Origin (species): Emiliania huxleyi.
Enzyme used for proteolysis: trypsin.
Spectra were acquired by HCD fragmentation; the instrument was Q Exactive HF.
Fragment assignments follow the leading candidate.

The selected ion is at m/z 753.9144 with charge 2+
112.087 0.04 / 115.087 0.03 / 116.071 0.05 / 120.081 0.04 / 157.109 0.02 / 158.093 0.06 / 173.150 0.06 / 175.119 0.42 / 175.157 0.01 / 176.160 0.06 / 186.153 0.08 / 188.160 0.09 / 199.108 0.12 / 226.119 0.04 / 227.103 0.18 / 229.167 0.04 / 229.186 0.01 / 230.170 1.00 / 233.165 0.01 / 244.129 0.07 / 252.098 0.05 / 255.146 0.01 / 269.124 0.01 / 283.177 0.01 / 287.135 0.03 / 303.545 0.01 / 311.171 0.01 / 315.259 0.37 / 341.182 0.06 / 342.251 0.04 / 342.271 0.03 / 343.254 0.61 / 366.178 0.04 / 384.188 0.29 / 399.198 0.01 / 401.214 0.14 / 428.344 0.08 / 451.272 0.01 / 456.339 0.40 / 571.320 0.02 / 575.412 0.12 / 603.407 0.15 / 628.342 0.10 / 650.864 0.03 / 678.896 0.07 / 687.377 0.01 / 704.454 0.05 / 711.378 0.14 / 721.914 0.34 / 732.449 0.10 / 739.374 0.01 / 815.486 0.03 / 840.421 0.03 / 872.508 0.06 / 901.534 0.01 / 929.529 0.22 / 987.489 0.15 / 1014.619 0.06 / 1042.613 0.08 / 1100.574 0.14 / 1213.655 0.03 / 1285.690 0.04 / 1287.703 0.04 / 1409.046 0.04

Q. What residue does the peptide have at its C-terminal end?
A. Residue: arginine (R).

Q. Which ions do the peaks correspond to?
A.
y1 +R: 175.119
y3 +PE: 401.214
y5 +GI: 571.320
y6 +G: 628.342
b1 +[+229.1629]-L: 343.254
b2 +L: 456.339
b3 +F: 603.407
b4 +E: 732.449
y1-H2O: 157.109
y1-NH3: 158.093
y2-NH3: 287.135
y3-NH3: 384.188
y7-CH4SO: 711.378
y8-CH4SO: 840.421
y9-CH4SO: 987.489
y10-CH4SO: 1100.574
b5-CH4SO: 815.486
b6-CH4SO: 872.508
b7-CH4SO: 929.529
b8-CH4SO: 1042.613
a1: 315.259
a2: 428.344
a3: 575.412
a4: 704.454
prec-CH4SO++: 721.914
internal-PE-CO: 199.108
internal-PE: 227.103
immonium R-NH3: 112.087
immonium F: 120.081
intact tag: 230.170

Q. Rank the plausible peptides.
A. [+229.1629]-LLFEM[+15.9949]GGIPER [99%]

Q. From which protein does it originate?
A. Tr-type G domain-containing protein (EHUX00137_LOCUS28554, A0A6V2T6A1), residues 127 to 137; number of other genes with the same peptide: 3.

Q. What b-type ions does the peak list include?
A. b1, b2, b3 and b4.

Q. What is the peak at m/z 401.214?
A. m/z 401.214 is due to y3, that is, the last 3 residues (PER), charge 1+.

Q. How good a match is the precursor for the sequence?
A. m/z (calc) = 753.9130; error = +1.8 ppm.